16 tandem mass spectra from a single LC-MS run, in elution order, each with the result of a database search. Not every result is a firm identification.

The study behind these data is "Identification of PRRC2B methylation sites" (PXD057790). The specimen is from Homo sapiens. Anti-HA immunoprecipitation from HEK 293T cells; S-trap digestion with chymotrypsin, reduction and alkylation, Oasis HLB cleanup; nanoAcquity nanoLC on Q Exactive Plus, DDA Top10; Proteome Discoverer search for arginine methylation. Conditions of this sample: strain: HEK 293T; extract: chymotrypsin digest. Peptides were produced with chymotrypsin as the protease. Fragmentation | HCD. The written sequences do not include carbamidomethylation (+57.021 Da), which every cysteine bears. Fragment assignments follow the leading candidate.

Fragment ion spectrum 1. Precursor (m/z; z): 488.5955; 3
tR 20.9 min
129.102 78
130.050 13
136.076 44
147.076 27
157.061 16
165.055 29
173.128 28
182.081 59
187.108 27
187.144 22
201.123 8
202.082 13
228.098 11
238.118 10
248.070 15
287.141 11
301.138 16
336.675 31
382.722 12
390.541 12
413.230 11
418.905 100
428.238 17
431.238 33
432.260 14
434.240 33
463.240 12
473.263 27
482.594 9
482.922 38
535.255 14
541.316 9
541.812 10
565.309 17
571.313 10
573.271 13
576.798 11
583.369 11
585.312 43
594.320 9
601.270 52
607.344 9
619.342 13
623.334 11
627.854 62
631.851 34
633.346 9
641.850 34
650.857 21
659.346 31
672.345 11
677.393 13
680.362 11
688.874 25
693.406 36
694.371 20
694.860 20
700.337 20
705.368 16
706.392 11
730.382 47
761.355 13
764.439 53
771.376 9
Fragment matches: immonium Y 136.076 | y1+ 182.081 | b2+ 202.082 | b5++ 301.138 | y6++ 382.722 | y7++ 432.260 | parent-H2O+++ 482.594 | parent-NH3+++ 482.922 | y4+ 565.309 | a5+ 573.271 | b10-NH3++ 576.798 | b10++ 585.312 | b5+ 601.270 | y10-NH3++ 623.334 | y10++ 631.851 | b11-NH3++ 633.346 | b11++ 641.850 | a6+ 672.345 | y11-NH3++ 680.362 | y11++ 688.874 | y5+ 693.406 | b6+ 700.337 | y6+ 764.439 | b7+ 771.376
Putative peptide: SNNREVAKRNIY - 99%
Modified residues: none; Formula: C61H102N22O20; Taxon: Homo sapiens; Peptide ends: one end was not made by the enzyme; Residues whose order the peaks leave open: N3-E5, R9-N10

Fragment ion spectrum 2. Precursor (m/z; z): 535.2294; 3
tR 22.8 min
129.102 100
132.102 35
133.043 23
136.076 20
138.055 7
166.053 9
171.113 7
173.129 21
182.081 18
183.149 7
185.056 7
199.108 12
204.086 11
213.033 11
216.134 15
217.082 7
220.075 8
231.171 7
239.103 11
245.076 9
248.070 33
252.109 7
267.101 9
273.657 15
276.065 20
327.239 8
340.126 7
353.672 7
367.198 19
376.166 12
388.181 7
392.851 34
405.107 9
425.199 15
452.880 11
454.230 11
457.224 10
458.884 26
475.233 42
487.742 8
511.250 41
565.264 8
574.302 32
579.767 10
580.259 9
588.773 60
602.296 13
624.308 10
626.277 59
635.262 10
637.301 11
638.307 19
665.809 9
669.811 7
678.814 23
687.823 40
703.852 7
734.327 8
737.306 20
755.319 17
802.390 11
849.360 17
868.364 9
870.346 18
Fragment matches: immonium C(cam) 133.043 | immonium Y 136.076 | y1+ 182.081 | a2+ 220.075 | y2+ 239.103 | b2+ 248.070 | KVV internal 327.239 | y3+ 367.198 | b3+ 376.166 | N[Deamidated]GSK internal 388.181 | CDE internal 405.107 | y4+ 454.230 | b4-H2O+ 457.224 | b4+ 475.233 | y5+ 511.250 | b5+ 574.302 | y6+ 626.277 | y12++ 678.814 | b6+ 734.327 | y7-H2O+ 737.306 | y7+ 755.319 | b7+ 849.360 | y8+ 870.346
Putative peptide: SCKVVCDEN[Deamidated]GSKGY - 99%
Modified residues: deamidation on N9; Formula: C64H102N18O26S2; Residues whose order the peaks leave open: S1-C2

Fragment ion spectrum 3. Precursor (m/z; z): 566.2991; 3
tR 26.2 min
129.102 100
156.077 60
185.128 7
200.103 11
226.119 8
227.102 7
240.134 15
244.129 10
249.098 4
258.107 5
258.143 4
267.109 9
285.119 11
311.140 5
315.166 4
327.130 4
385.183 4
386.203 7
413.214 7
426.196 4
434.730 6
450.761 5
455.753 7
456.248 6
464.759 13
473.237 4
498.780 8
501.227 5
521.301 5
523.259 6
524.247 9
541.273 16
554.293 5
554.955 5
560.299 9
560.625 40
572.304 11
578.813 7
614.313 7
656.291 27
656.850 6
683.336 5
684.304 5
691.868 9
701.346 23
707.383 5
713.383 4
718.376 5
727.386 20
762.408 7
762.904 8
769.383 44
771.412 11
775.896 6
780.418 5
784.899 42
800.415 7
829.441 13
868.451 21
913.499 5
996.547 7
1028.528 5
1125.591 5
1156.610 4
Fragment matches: y1+ 156.077 | b2-H2O+ 226.119 | b2-NH3+ 227.102 | EK-H2O internal 240.134 | b2+ 244.129 | DAA internal 258.107 | EK internal 258.143 | y2-H2O+ 267.109 | y2+ 285.119 | b3+ 315.166 | b4+ 386.203 | y3+ 413.214 | y7++ 434.730 | b9-H2O++ 455.753 | b9-NH3++ 456.248 | b9++ 464.759 | b5+ 473.237 | y8++ 498.780 | DQKE internal 501.227 | b10++ 521.301 | y4-H2O+ 523.259 | y4-NH3+ 524.247 | y4+ 541.273 | b6-H2O+ 554.293 | parent-H2O+++ 560.299 | parent-NH3+++ 560.625 | b6+ 572.304 | b11++ 578.813 | b7-H2O+ 683.336 | y12++ 691.868 | b7+ 701.346 | y13-H2O++ 718.376 | y13++ 727.386 | b14-H2O++ 762.408 | b14-NH3++ 762.904 | y6+ 769.383 | b14++ 771.412 | y14-H2O++ 775.896 | y14++ 784.899 | b8+ 829.441 | y7+ 868.451 | y8+ 996.547 | y9+ 1125.591 | b11+ 1156.610
Putative peptide: KDAASVEKVLDQKEH - 99%
Modified residues: none; Formula: C72H121N21O26; Taxon: Homo sapiens; Peptide ends: one end was not made by the enzyme; Residues whose order the peaks leave open: none

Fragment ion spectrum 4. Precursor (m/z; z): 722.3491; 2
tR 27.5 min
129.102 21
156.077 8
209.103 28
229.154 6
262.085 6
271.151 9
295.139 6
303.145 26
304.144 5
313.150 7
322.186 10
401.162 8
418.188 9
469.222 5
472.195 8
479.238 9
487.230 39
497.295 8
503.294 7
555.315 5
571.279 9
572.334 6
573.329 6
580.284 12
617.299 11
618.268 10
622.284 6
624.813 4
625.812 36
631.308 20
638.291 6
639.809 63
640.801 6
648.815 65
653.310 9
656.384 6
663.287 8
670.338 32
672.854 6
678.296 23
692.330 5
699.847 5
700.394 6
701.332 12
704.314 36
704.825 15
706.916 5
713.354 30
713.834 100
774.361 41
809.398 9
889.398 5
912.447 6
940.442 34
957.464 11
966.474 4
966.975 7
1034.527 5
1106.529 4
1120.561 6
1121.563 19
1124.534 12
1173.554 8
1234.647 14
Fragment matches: b3+ 271.151 | y2+ 303.145 | y4-H2O+ 469.222 | b9++ 479.238 | y4+ 487.230 | b5+ 555.315 | b11++ 571.279 | y5+ 618.268 | b12++ 639.809 | b6-NH3+ 653.310 | b6+ 670.338 | parent-NH3++ 713.834 | y7+ 774.361 | b8-NH3+ 809.398 | b9-NH3+ 940.442 | b9+ 957.464 | b11-NH3+ 1124.534 | y10+ 1173.554
Putative peptide: GGRQRN[Deamidated]GVMPSHF - 99%
Modified residues: deamidation on N6; Formula: C60H94N22O18S; Taxon: Homo sapiens; Residues whose order the peaks leave open: G1-R3, Q4-R5, G7-V8, P10-S11

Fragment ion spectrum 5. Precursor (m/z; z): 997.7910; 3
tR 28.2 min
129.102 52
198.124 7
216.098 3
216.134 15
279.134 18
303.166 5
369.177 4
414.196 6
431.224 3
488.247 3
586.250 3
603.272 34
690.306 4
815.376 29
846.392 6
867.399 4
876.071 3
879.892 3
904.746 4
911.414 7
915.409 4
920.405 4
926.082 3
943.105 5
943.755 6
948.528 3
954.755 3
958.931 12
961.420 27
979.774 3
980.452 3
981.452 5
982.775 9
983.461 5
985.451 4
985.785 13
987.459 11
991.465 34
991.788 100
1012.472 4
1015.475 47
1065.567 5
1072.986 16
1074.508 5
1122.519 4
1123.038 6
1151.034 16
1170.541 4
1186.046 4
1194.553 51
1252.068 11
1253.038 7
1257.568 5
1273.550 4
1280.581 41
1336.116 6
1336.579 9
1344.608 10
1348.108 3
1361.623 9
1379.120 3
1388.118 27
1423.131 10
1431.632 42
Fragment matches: b2-H2O+ 198.124 | SQ internal 216.098 | b2+ 216.134 | y2+ 279.134 | b3+ 303.166 | y6++ 369.177 | b4-NH3+ 414.196 | b4+ 431.224 | b5+ 488.247 | b6-NH3+ 586.250 | b6+ 603.272 | b7+ 690.306 | y15++ 815.376 | b9+ 846.392 | b17++ 867.399 | y16++ 879.892 | y8+ 911.414 | y17++ 915.409 | y28+++ 954.755 | y18++ 958.931 | b10+ 961.420 | parent-NH3+++ 991.788 | y9+ 1012.472 | y19++ 1015.475 | y20++ 1072.986 | b11+ 1074.508 | y21++ 1122.519 | y22++ 1151.034 | y11+ 1170.541 | y23-NH3++ 1186.046 | y23++ 1194.553 | y24++ 1252.068 | y12+ 1257.568 | y25++ 1280.581 | y26++ 1344.608 | b27-NH3++ 1348.108 | b14+ 1361.623 | y27-H2O++ 1379.120 | y27++ 1388.118 | y28-NH3++ 1423.131 | y28++ 1431.632
Putative peptide: KSSQGDSGVDLSAESRESSATSSQRSSPY as its M+1 isotope - 99%
Modified residues: none; Formula: C118H192N38O53; Taxon: Homo sapiens; Residues whose order the peaks leave open: S15-E17, S19-A20, Q24-S27, P28-Y29

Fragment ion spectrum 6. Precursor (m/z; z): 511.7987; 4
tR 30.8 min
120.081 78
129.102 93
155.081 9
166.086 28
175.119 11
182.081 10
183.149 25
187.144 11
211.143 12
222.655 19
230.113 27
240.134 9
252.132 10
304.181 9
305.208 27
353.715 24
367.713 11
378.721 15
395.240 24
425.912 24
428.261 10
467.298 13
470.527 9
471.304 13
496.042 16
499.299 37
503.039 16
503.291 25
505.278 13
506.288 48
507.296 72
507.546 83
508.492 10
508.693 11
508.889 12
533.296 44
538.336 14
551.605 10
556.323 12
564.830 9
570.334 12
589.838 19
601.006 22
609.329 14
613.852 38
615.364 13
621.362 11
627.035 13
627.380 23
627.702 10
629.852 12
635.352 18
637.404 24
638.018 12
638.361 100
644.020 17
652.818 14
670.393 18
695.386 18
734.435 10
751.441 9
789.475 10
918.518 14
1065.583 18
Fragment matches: immonium F 120.081 | y1+ 166.086 | PL-CO internal 183.149 | PL internal 211.143 | y6++ 395.240 | y10+++ 425.912 | y4+ 505.278 | parent-H2O++++ 507.296 | parent-NH3++++ 507.546 | y8++ 533.296 | b5-H2O+ 538.336 | y9++ 589.838 | y15+++ 615.364 | b16+++ 627.035 | y10-NH3++ 629.852 | b6-H2O+ 637.404 | y10++ 638.361 | y11++ 695.386 | b7-H2O+ 751.441 | y6+ 789.475 | y7+ 918.518 | y8+ 1065.583
Putative peptide: EAKKVVNPLFEKRPKNF - 99%
Modified residues: none; Formula: C95H154N26O24; Taxon: Homo sapiens; Peptide ends: one end was not made by the enzyme; Residues whose order the peaks leave open: E1-A2, K3-V6, K12-R13, P14-N16

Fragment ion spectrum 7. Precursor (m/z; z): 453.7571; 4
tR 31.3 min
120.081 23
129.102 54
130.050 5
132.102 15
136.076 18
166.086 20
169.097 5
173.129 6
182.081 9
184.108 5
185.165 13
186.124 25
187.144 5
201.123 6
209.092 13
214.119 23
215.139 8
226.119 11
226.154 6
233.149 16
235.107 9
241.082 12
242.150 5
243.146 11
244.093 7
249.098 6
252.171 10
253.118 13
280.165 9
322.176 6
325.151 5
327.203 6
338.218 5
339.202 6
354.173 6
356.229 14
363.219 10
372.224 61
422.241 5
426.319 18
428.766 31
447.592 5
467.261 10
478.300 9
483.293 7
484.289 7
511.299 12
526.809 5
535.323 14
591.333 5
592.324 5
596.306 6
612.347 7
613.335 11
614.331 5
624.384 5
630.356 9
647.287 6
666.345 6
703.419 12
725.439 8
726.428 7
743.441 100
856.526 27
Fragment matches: y1+ 132.102 | NV-CO internal 186.124 | NV internal 214.119 | y2-H2O+ 215.139 | b2-NH3+ 226.119 | y2+ 233.149 | IQ internal 242.150 | b2+ 243.146 | EN internal 244.093 | NVI internal 327.203 | b3-H2O+ 338.218 | b3-NH3+ 339.202 | b3+ 356.229 | y6-H2O++ 363.219 | y6++ 372.224 | y7++ 428.766 | b4-NH3+ 467.261 | y8++ 478.300 | b4+ 484.289 | PREK internal 511.299 | y9-NH3++ 526.809 | y9++ 535.323 | y10-NH3++ 591.333 | b5-NH3+ 596.306 | PREKT internal 612.347 | b5+ 613.335 | y6+ 743.441 | y7+ 856.526
Putative peptide: NKIQEENVIPREKTL as its M+1 isotope - 99%
Modified residues: none; Formula: C78H135N23O26; Taxon: Homo sapiens; Residues whose order the peaks leave open: N1-K2, P10-K13

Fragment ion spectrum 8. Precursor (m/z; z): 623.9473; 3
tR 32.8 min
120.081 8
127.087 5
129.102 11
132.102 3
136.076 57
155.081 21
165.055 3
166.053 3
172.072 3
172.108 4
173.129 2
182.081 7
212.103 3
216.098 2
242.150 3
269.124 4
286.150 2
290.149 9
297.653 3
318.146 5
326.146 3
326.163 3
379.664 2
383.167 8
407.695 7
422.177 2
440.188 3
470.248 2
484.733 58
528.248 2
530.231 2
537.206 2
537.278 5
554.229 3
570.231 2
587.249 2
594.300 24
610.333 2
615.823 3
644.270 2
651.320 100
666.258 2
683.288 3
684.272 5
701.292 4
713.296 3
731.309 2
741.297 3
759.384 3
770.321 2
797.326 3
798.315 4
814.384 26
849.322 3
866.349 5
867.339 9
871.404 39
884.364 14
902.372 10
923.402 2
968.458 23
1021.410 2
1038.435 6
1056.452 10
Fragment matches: immonium F 120.081 | GP-CO internal 127.087 | immonium Y 136.076 | GP internal 155.081 | b3+ 172.072 | y1+ 182.081 | GGP internal 212.103 | b4+ 269.124 | y6++ 297.653 | PGY internal 318.146 | b5+ 326.146 | y7++ 326.163 | b6+ 383.167 | y8++ 407.695 | b7-H2O+ 422.177 | b7+ 440.188 | y10++ 484.733 | y11++ 528.248 | PGGGNF internal 530.231 | b8-NH3+ 537.206 | y5+ 537.278 | b8+ 554.229 | y6+ 594.300 | y7+ 651.320 | b9-H2O+ 683.288 | b9-NH3+ 684.272 | b9+ 701.292 | b10-NH3+ 741.297 | b11-H2O+ 797.326 | b11-NH3+ 798.315 | y8+ 814.384 | y9+ 871.404 | b12-H2O+ 884.364 | b12+ 902.372 | y10+ 968.458 | b14-H2O+ 1038.435 | b14+ 1056.452
Putative peptide: GGGPGGGNFGGSPGYGGGR[Dimethyl]GGY - 85%; something unlisted - 15%
Modified residues: dimethylation on R19; Formula: C80H112N26O27; Taxon: Homo sapiens; Residues whose order the peaks leave open: G18-G21

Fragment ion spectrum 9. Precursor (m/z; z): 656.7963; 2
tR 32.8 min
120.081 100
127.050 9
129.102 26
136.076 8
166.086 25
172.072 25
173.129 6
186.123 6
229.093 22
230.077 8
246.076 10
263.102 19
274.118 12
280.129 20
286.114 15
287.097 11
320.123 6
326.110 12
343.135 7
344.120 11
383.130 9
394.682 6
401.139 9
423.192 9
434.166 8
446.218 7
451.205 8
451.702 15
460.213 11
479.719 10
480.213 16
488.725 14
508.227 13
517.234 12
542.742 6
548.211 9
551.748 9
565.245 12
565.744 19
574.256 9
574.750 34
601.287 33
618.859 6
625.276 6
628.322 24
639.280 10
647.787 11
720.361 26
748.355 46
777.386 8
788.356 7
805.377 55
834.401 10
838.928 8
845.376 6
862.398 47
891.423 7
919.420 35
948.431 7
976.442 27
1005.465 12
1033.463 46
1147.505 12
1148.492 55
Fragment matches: immonium F 120.081 | y1+ 166.086 | GN internal 172.072 | GGN internal 229.093 | y2-NH3+ 263.102 | y2+ 280.129 | GGGN internal 286.114 | y3-NH3+ 320.123 | b8-NH3++ 394.682 | b9-NH3++ 423.192 | y5-NH3+ 434.166 | b10-H2O++ 451.205 | b10-NH3++ 451.702 | b10++ 460.213 | b11-H2O++ 479.719 | b11-NH3++ 480.213 | b11++ 488.725 | b12-H2O++ 508.227 | b12++ 517.234 | y7-NH3+ 548.211 | b13-NH3++ 565.744 | b13++ 574.256 | b6+ 601.287 | parent-H2O++ 647.787 | a7+ 720.361 | b7+ 748.355 | a8+ 777.386 | b8-NH3+ 788.356 | b8+ 805.377 | a9+ 834.401 | b9-NH3+ 845.376 | b9+ 862.398 | a10+ 891.423 | b10+ 919.420 | b11+ 976.442 | a12+ 1005.465 | b12+ 1033.463 | b13+ 1147.505
Putative peptide: MGR[Dimethyl]GGNFGGGGGNF - 80%; something unlisted - 20%

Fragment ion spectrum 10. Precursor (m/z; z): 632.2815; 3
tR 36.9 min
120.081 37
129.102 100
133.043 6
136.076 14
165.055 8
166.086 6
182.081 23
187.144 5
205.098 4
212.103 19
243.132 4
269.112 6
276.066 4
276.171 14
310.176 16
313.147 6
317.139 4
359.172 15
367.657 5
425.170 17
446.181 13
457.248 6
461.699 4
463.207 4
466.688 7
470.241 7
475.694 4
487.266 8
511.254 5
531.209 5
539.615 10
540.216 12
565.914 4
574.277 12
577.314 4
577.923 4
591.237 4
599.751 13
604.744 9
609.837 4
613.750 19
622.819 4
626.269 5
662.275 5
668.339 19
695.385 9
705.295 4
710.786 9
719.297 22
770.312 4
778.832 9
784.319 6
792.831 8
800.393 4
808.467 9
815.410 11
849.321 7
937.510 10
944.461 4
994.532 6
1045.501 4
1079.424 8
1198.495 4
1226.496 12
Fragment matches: immonium F 120.081 | immonium C(cam) 133.043 | immonium Y 136.076 | y1+ 182.081 | PN internal 212.103 | CD internal 276.066 | FK internal 276.171 | y2+ 310.176 | b2+ 317.139 | FPN internal 359.172 | b5++ 367.657 | b6++ 425.170 | b3+ 446.181 | y3+ 457.248 | b7-H2O++ 466.688 | b7++ 475.694 | PNFK internal 487.266 | b8-H2O++ 531.209 | b8++ 540.216 | b4+ 574.277 | b9-H2O++ 604.744 | b9++ 613.750 | parent-NH3+++ 626.269 | b10++ 662.275 | y5+ 668.339 | b11-NH3++ 710.786 | b11++ 719.297 | b12-NH3++ 784.319 | b12++ 792.831 | y6+ 815.410 | y7+ 944.461 | y8+ 1045.501 | b8+ 1079.424 | a9+ 1198.495 | b9+ 1226.496
Putative peptide: RCEKCDTEFPNFKY as its M+1 isotope - 99%
Modified residues: only the fixed ones; Formula: C82H120N22O26S2; Taxon: Homo sapiens; Residues whose order the peaks leave open: R1-C2

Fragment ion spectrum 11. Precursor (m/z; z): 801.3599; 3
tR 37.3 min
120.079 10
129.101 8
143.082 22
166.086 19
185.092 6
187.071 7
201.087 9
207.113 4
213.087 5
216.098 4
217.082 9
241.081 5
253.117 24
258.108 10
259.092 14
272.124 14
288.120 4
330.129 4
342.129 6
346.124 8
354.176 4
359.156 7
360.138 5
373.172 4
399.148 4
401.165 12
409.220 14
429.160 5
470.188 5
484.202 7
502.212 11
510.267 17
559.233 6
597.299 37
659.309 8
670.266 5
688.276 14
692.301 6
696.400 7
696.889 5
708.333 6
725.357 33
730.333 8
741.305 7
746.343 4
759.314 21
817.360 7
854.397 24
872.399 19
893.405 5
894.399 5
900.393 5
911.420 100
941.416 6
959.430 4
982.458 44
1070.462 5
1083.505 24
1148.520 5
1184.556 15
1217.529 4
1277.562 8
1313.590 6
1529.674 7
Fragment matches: immonium F 120.079 | b2+ 143.082 | y1+ 166.086 | GE internal 187.071 | AE internal 201.087 | QS internal 216.098 | SE internal 217.082 | EE-H2O internal 241.081 | y2+ 253.117 | EQ internal 258.108 | EE internal 259.092 | b3+ 272.124 | ETG internal 288.120 | AEE internal 330.129 | EET-H2O internal 342.129 | SEE internal 346.124 | y6-H2O++ 354.176 | TGEA internal 359.156 | EET internal 360.138 | a4+ 373.172 | b4+ 401.165 | y3+ 409.220 | b5-H2O+ 484.202 | b5+ 502.212 | y4+ 510.267 | b6+ 559.233 | y5+ 597.299 | b7-H2O+ 670.266 | b7+ 688.276 | y6-NH3+ 708.333 | y6+ 725.357 | b8-H2O+ 741.305 | b8+ 759.314 | y7+ 854.397 | b9+ 872.399 | y8-H2O+ 893.405 | y8-NH3+ 894.399 | y8+ 911.420 | b10-H2O+ 941.416 | b10+ 959.430 | y9+ 982.458 | b11-H2O+ 1070.462 | y10+ 1083.505 | y11+ 1184.556 | y12+ 1313.590 | y14+ 1529.674
Putative peptide: AAEETGEALSEETTAGEQSTRSF as its M+1 isotope - 99%
Modified residues: none; Formula: C97H153N27O44; Taxon: Homo sapiens; Residues whose order the peaks leave open: none

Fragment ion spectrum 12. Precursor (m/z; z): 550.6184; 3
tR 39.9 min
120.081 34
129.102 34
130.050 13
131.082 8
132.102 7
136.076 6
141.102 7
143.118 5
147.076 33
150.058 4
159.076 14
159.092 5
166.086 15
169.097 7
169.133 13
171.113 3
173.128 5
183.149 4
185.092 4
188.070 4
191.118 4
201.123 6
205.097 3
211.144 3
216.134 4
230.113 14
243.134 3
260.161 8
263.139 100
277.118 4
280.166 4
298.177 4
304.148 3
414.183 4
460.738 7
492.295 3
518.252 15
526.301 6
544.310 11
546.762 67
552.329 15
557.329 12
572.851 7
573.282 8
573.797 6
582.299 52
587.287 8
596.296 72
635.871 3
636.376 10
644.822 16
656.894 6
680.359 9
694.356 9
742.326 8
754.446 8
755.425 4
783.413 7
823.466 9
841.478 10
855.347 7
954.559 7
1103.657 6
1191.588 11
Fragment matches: immonium F 120.081 | y1+ 166.086 | y2+ 263.139 | b9++ 460.738 | b10++ 518.252 | b11++ 546.762 | b12-H2O++ 587.287 | b12++ 596.296 | b13++ 644.822 | b14++ 694.356 | b8+ 783.413 | b12+ 1191.588
Putative peptide: ARPQGSSVHDGVPVPF - 99%
Modified residues: none; Formula: C73H112N22O22; Taxon: Homo sapiens; Peptide ends: one end was not made by the enzyme; Residues whose order the peaks leave open: A1-V8

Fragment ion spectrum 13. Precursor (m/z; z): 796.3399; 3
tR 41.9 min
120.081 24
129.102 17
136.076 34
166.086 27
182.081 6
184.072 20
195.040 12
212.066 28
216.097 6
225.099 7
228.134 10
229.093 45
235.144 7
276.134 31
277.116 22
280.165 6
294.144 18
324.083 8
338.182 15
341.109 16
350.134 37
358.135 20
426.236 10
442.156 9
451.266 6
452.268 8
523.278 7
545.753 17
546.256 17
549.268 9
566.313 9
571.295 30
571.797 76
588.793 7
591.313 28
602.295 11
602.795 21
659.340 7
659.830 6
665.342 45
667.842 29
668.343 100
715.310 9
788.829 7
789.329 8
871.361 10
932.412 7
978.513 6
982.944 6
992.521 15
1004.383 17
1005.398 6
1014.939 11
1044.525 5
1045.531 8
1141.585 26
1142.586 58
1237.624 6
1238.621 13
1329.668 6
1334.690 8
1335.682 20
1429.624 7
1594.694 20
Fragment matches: immonium F 120.081 | y1+ 166.086 | b2-NH3+ 212.066 | b2+ 229.093 | y2-H2O+ 276.134 | y2-NH3+ 277.116 | y2+ 294.144 | b3-NH3+ 341.109 | b3+ 358.135 | PTVQ internal 426.236 | b4-NH3+ 442.156 | y5+ 591.313 | y13-NH3++ 789.329 | y14++ 871.361 | y8+ 978.513 | y17-CH4SO++ 982.944 | y17++ 1014.939 | y13+ 1594.694
Putative peptide: NNETSVM[Oxidation]PCEDDHHLPTVQF as its M+1 isotope - 90%
Modified residues: oxidation on M7; Formula: C99H148N28O37S2; Taxon: Homo sapiens; Residues whose order the peaks leave open: T4-V6, P8-D12, H13-L15, P16-V18

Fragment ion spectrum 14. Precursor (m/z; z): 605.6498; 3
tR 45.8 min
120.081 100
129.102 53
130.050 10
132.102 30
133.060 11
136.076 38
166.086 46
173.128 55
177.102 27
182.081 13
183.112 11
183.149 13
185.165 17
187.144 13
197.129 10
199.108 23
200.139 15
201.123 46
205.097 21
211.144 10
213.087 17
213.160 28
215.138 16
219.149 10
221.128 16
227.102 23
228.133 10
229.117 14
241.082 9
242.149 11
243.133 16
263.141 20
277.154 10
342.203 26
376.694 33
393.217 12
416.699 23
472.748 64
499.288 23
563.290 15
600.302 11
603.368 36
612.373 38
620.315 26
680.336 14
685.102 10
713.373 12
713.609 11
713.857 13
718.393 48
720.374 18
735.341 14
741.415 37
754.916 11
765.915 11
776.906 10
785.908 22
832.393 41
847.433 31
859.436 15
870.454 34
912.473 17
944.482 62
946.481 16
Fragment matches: y1+ 132.102 | b2-NH3+ 183.112 | b2+ 200.139 | AAV internal 242.149 | y2+ 263.141 | VEL internal 342.203 | y8++ 472.748 | b5+ 499.288 | y5+ 603.368 | b6+ 612.373 | y12-H2O++ 713.857 | y6+ 718.393 | b7+ 741.415 | y7+ 847.433 | b8+ 870.454 | y8+ 944.482
Putative peptide: KAAVELEEPEDARIML as its M+1 isotope - 99%
Modified residues: none; Formula: C78H132N20O27S; Taxon: Homo sapiens; Residues whose order the peaks leave open: K1-A2, A3-E5, A12-I14

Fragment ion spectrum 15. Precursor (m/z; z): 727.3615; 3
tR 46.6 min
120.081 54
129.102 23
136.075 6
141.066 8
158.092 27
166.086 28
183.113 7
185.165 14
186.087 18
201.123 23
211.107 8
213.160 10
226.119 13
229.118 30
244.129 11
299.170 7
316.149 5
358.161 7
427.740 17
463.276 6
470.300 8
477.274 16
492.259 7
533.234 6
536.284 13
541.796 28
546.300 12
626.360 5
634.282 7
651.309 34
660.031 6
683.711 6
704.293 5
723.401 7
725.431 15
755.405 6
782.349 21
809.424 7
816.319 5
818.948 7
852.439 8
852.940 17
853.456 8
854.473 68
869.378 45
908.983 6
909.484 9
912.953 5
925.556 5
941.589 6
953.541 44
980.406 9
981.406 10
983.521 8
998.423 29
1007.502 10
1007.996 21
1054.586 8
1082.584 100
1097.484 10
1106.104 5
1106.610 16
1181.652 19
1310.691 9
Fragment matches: immonium F 120.081 | y1+ 166.086 | a2+ 185.165 | EV-CO internal 201.123 | EV-H2O internal 211.107 | b2+ 213.160 | EV internal 229.118 | DK internal 244.129 | VES internal 316.149 | EVE internal 358.161 | b7++ 427.740 | b8++ 477.274 | y5+ 536.284 | b9++ 541.796 | b5+ 626.360 | y6-NH3+ 634.282 | y6+ 651.309 | b6+ 725.431 | y7+ 782.349 | b7+ 854.473 | y8+ 869.378 | b16-H2O++ 912.953 | b8+ 953.541 | y9-H2O+ 980.406 | y9-NH3+ 981.406 | y9+ 998.423 | b18++ 1007.502 | b18++ isotope 1007.996 | a9+ 1054.586 | b9+ 1082.584 | y10+ 1097.484 | b10+ 1181.652 | b11+ 1310.691
Putative peptide: VLQREVEVEVESMDKAGNF as its M+1 isotope - 99%
Modified residues: none; Formula: C93H151N25O33S; Taxon: Homo sapiens; Residues whose order the peaks leave open: V1-L2, Q3-E5, K15-N18

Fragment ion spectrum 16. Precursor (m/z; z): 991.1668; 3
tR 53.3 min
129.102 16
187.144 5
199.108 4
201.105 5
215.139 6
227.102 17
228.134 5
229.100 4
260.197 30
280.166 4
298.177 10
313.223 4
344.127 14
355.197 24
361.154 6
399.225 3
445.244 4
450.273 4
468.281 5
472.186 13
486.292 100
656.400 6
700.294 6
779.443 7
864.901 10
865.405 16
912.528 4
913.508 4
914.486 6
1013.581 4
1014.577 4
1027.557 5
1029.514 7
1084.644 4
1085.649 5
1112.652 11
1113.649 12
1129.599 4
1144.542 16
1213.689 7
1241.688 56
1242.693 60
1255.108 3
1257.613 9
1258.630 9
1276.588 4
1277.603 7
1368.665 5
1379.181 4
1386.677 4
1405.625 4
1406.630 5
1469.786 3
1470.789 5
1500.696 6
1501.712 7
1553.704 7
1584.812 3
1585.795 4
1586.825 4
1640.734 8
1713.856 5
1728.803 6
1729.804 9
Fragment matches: a2+ 187.144 | EP-CO internal 199.108 | PM-CO internal 201.105 | b2+ 215.139 | EP internal 227.102 | PM internal 229.100 | y2+ 260.197 | b3-H2O+ 298.177 | PMD internal 344.127 | PEK internal 355.197 | b4-H2O+ 445.244 | y4-H2O+ 468.281 | PMDQ internal 472.186 | y4+ 486.292 | y6+ 656.400 | PMDQLD internal 700.294 | y15++ 864.901 | y15++ isotope 865.405 | b8+ 912.528 | y8+ 914.486 | b9+ 1013.581 | b9+ isotope 1014.577 | y9+ 1029.514 | b10+ 1112.652 | b10+ isotope 1113.649 | y10+ 1144.542 | a11+ 1213.689 | b11+ 1241.688 | b11+ isotope 1242.693 | y11+ 1257.613 | y12-NH3+ 1368.665 | b13+ 1469.786 | b13+ isotope 1470.789 | y13+ 1500.696 | y13+ isotope 1501.712 | b14+ 1584.812 | y15+ 1728.803 | y15+ isotope 1729.804
Putative peptide: LTTFPRPVTVEPMDQLDDEEGLPEKL as its M+2 isotope - 98%
Modified residues: none; Formula: C131H209N31O45S; Taxon: Homo sapiens; Residues whose order the peaks leave open: L1-T2, T3-V8, P12-M13, G21-L22, P23-E24, K25-L26